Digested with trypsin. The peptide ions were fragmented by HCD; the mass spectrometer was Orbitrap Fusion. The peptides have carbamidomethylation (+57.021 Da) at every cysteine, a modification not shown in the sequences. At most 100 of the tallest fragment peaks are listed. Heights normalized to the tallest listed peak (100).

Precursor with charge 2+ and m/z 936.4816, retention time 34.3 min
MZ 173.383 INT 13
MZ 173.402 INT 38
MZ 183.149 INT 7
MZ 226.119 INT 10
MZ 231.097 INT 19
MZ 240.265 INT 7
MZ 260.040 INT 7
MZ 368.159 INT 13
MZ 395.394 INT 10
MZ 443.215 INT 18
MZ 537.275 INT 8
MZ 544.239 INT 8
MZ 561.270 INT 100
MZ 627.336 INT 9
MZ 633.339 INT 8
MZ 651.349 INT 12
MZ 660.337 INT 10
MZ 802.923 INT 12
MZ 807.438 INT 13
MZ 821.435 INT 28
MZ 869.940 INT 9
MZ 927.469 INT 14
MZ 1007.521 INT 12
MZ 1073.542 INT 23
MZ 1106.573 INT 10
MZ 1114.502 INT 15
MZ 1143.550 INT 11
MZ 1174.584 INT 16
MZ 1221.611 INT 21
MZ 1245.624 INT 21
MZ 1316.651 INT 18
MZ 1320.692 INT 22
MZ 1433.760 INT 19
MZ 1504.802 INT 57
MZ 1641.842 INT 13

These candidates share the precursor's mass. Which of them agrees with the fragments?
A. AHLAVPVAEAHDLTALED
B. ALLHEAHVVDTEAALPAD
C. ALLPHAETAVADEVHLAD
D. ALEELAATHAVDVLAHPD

Answer: D
Count of matched b and y ions: 0 for A, 0 for B, 0 for C and 18 for D.

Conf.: 99%
Marked peaks:
231.097: y2
368.159: y3
651.349: y6
1073.542: y10
537.275: y10++
1174.584: y11
1245.624: y12
1316.651: y13
443.215: b4
627.336: b6
1007.521: b10
1106.573: b11
1221.611: b12
1320.692: b13
1433.760: b14
1504.802: b15
1641.842: b16
821.435: b16++
633.339: y6-H2O
927.469: precursor-H2O++